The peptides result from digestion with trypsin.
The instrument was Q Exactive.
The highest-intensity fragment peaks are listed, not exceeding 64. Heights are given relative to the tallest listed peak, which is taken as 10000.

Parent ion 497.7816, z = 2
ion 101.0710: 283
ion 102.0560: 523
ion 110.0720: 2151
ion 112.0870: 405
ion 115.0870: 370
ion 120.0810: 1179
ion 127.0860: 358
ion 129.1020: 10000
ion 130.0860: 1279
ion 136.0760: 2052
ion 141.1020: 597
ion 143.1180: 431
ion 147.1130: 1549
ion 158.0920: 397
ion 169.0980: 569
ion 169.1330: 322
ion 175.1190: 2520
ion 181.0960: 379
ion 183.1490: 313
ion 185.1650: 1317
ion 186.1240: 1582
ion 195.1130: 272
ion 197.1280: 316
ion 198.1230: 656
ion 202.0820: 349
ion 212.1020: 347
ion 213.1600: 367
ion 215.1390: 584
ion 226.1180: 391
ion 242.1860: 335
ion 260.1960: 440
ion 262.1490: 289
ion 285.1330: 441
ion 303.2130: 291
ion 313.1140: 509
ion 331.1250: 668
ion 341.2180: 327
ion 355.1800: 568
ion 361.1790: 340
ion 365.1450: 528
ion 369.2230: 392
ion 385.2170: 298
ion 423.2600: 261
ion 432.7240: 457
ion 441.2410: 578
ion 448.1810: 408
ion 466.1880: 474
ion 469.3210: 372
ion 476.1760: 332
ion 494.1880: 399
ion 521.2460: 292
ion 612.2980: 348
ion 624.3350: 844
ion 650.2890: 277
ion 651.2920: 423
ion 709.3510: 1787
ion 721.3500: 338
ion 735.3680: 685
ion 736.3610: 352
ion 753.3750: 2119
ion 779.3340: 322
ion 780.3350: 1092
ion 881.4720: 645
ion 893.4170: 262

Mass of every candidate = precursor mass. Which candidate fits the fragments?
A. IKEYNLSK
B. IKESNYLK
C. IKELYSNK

IKESNYLK, option B.

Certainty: high, 99%
What each peak is:
102.0560	immonium E
129.1020	y1-H2O
130.0860	y1-NH3
136.0760	immonium Y
147.1130	y1
242.1860	b2
260.1960	y2
313.1140	int(ESN-H2O)
331.1250	int(ESN)
365.1450	int(SNY)
423.2600	y3
432.7240	y7-NH3++
441.2410	y7++
494.1880	int(ESNY)
624.3350	y5
735.3680	b6
753.3750	y6
881.4720	y7